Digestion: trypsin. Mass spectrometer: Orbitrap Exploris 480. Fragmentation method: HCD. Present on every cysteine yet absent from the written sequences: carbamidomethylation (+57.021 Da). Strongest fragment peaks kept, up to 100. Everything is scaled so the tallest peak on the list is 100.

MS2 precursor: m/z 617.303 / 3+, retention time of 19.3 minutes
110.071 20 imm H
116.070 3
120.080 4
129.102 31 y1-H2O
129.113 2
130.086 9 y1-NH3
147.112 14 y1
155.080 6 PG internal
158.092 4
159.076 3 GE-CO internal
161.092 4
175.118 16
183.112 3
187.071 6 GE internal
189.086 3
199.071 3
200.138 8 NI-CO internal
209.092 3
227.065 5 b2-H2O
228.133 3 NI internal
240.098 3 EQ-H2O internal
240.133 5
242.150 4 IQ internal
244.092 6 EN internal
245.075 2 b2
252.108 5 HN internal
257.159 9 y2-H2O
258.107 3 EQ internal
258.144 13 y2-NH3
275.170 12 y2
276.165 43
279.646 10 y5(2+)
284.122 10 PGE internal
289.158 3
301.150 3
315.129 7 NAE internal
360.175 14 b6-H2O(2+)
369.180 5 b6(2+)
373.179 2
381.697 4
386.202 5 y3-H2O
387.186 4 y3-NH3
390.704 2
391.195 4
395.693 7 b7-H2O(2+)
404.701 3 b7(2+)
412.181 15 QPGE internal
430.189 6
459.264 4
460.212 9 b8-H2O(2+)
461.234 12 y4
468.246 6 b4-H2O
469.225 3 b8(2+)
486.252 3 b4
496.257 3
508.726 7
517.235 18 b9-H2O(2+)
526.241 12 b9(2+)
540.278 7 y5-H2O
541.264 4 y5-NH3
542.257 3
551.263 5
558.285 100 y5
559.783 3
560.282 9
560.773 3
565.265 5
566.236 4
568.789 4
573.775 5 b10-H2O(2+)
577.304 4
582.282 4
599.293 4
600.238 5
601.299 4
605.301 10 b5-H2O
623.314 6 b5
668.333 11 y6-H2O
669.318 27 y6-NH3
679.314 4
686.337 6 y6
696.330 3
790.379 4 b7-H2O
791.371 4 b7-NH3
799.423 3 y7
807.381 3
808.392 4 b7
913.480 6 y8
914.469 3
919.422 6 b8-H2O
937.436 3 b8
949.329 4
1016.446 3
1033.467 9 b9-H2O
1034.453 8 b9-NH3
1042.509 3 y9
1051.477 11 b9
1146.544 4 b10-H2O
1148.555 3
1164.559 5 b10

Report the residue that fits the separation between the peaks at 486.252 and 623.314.
That is a gap of 137.062, so it matches histidine (H) (residue mass 137.059).

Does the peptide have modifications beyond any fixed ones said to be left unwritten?
No, nothing to report.

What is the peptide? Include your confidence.
EDKIHNAENIQPGEQK (secure)

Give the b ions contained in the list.
b2, b4, b5, b6, b7, b8, b9 and b10.

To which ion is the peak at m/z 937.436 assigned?
The signal at m/z 937.436 corresponds to b8, namely the first 8 residues (EDKIHNAE), charge 1+.

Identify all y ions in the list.
y1, y2, y4, y5, y6, y7, y8 and y9.

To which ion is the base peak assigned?
The identity of the m/z 558.285 peak is y5: the last 5 residues (PGEQK), charge 1+.